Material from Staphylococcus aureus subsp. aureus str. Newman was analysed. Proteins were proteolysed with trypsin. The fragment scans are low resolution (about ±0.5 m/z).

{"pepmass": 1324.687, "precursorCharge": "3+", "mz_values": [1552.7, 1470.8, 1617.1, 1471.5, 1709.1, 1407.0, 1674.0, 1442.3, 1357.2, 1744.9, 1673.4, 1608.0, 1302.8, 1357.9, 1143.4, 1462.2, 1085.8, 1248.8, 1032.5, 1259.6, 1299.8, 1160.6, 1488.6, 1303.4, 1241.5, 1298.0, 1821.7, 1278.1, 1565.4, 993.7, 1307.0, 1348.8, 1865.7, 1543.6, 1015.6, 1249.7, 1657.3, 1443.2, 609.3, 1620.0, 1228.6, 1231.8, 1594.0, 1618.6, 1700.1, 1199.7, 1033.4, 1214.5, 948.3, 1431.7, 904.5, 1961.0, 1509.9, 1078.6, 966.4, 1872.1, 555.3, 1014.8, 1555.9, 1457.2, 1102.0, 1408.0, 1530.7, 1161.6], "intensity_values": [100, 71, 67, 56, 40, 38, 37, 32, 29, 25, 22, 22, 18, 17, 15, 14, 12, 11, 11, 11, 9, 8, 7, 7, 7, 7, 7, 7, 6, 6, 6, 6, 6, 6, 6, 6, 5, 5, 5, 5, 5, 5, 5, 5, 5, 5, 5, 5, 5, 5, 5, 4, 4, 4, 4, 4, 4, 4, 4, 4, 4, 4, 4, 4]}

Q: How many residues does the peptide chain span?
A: Residue count: 37.

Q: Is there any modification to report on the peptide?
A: No modification to report.

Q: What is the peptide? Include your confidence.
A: ENIQAALEYGAVDTVIDAIDTIVTSKDNQTIDAIPVR
Assignment confidence: very strong, 98%
Lower-ranked matches: -

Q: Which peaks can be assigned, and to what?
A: y5 at 555.3, b6-18 at 609.3, y18^2+ at 993.7, b9 at 1032.5, b9 13C at 1033.4, y20^2+ at 1085.8, b21^2+ at 1102.0, y21^2+ or b11-17 at 1143.4, b11 at 1160.6, b11 13C at 1161.6, y23^2+ at 1248.8, b12 at 1259.6, y24^2+ at 1299.8, y25^2+ or b26-18^2+ at 1357.2, y26^2+ at 1407.0, y27^2+ at 1442.3, y28-17^2+ or y28-18^2+ at 1462.2, y28^2+ at 1470.8, y29^2+ at 1552.7, y30-18^2+ at 1608.0, y30^2+ at 1617.1, y31^2+ at 1673.4, y32^2+ at 1709.1